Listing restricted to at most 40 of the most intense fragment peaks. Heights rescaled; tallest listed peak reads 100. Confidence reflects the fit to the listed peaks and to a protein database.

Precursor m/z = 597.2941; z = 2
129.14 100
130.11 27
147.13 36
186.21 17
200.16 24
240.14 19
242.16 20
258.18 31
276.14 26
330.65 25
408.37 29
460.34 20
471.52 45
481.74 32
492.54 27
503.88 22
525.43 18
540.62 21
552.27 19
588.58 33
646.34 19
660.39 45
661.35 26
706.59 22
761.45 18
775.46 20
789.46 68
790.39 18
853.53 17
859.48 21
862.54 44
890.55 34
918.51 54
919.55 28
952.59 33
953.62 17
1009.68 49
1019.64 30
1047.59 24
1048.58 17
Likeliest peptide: KEM[+15.9949]QQEKQ[+0.9840]K
Est. probability: 98%
Calculated monoisotopic mass: 1192.5758 Da
Mass error: -1.8 ppm
Matched intensity: 40%
Backbone bonds with an ion: 5 of 8
From protein: Centriolar coiled-coil protein of 110 kDa (CCP110, O43303)
Species: Homo sapiens
Labelled peaks:
129.14: y1-H2O
789.46: y6
918.51: b7
147.13: y1
588.58: parent-H2O^2
258.18: b2
919.55: b7+i
276.14: y2
661.35: y5 or b5
1047.59: b8
240.14: b2-H2O
790.39: b6
1048.58: b8+i

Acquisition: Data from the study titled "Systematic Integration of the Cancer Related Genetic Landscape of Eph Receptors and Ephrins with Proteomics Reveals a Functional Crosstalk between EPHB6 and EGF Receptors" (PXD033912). Species of origin: Homo sapiens. Experimental condition: strain: HEK293 Flp-In T-REx; material: cells; extract: streptavidin pulldown (BioID). MS/MS acquired on Orbitrap Fusion. MS2 resolution: low (0.5 m/z tolerance).